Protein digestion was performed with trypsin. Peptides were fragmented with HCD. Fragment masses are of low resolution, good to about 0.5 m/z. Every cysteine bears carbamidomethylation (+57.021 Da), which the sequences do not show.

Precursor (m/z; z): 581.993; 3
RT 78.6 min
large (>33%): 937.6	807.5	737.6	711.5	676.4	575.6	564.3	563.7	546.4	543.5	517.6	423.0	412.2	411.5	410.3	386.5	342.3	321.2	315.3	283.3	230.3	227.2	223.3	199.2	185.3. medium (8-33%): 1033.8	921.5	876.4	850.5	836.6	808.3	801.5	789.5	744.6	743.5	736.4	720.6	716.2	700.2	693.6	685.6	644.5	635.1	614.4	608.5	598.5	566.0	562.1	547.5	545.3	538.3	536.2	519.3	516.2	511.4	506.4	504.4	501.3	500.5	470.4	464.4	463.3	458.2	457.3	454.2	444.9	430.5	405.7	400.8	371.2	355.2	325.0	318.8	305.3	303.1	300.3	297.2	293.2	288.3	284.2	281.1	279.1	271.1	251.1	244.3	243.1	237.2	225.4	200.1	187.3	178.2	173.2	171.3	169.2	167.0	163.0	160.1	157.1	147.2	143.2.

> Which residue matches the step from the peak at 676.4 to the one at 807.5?
A residue mass of 131.0, that of methionine (M), matches the observed gap of 131.1.

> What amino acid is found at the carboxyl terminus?
Arginine (R).

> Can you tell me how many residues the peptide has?
It has 16 residues.

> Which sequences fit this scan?
KVIVASIPEMTSAELR
Reliability: 98%

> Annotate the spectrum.
- 288.3: y2
- 575.6: y5
- 676.4: y6
- 807.5: y7
- 517.6: y9^2
- 171.3: b3^2
- 511.4: b5
- 598.5: b6
- 711.5: b7
- 937.6: b9
- 157.1: y1-H2O
- 693.6: b7-H2O or y13-H2O^2

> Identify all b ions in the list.
b3, b5, b6, b7 and b9.

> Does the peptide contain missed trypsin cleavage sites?
After K1; 1 in total.

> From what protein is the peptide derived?
NYN domain-containing protein (DR_1997, Q9RSX3), residues 194 to 209.

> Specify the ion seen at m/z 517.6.
The annotation at m/z 517.6 is y9^2, which stands for the last 9 residues (PEMTSAELR), charge 2+.